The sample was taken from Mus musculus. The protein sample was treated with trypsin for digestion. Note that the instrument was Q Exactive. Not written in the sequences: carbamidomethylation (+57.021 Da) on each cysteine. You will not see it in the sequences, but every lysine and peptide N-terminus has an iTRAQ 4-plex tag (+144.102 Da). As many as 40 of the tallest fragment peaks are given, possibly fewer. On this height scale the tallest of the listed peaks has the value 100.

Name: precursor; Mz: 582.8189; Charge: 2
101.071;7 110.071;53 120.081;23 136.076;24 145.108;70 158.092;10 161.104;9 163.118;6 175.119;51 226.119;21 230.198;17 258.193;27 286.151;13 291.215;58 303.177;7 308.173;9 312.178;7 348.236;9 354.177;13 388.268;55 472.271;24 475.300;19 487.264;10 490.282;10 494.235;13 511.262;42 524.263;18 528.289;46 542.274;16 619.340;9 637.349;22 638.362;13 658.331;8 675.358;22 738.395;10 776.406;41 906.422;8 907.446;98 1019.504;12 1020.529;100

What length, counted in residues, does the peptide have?
Length: 8 residues.

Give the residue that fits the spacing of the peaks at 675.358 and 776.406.
Taking the difference yields 101.048, in agreement with threonine (T), residue mass 101.048.

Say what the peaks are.
101.07 imm. Q
120.08 imm. F
145.11 whole tag
158.09 y1-NH3
175.12 y1
226.12 int. PQ
230.20 a1
258.19 b1
286.15 y2-NH3
303.18 y2
354.18 int. PQQ
472.27 b3-H2O
490.28 b3
511.26 y4-NH3
528.29 y4
619.34 b4-H2O
637.35 b4
658.33 y5-NH3
675.36 y5
776.41 y6
907.45 y7

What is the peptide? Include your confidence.
IMTFPQQR
Confidence: very high

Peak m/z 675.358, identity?
m/z 675.358 is labelled y5, which refers to the last 5 residues (FPQQR), charge 1+.

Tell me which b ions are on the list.
b1, b3 and b4.

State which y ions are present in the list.
y1, y2, y4, y5, y6 and y7.

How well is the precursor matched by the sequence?
Calculated m/z: 582.8194; error: -0.9 ppm.